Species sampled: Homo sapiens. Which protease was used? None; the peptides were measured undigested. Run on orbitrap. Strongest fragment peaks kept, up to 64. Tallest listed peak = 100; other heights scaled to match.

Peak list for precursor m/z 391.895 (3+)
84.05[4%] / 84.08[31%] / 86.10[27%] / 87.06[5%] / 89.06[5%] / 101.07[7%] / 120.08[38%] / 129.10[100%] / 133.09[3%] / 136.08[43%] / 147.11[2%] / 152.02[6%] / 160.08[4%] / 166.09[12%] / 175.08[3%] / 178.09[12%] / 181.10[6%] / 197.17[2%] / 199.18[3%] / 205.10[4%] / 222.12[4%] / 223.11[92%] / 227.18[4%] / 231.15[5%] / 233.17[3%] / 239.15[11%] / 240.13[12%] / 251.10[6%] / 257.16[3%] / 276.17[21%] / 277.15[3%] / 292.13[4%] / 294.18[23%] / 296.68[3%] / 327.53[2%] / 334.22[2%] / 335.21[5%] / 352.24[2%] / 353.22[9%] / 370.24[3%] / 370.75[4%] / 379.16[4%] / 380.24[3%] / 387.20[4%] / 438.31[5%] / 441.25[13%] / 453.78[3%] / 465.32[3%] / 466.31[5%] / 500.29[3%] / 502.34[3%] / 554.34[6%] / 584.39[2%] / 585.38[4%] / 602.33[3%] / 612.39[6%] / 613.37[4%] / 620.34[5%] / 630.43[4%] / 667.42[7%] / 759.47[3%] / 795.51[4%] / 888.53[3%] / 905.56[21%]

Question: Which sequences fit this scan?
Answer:
#1 SYQKLLFKF (confident)

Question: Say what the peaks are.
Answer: 166.09 -> y1 | 294.18 -> y2 | 441.25 -> y3 | 554.34 -> y4 | 667.42 -> y5 | 795.51 -> y6 | 251.10 -> b2 | 379.16 -> b3 | 620.34 -> b5 | 276.17 -> y2-H2O | 453.78 -> y7-NH3^2 | 602.33 -> b5-H2O | 223.11 -> a2 | 199.18 -> internal LL-CO | 227.18 -> internal LL | 257.16 -> internal QK | 292.13 -> internal YQ | 370.24 -> internal QKL | 502.34 -> internal KLLF | 84.05 -> imm(Q-NH3) | 84.08 -> imm(K-NH3) | 86.10 -> imm(L/I) | 101.07 -> imm(Q) | 120.08 -> imm(F) | 136.08 -> imm(Y)

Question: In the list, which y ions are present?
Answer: y1, y2, y3, y4, y5 and y6.

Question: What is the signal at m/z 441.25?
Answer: m/z: 441.25 | Ion: y3 | Description: the last 3 residues (FKF), charge 1+

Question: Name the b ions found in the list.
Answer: b2, b3 and b5.

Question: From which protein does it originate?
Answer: RB1-inducible coiled-coil protein 1 (RB1CC1, Q8TDY2), residues 163 to 171.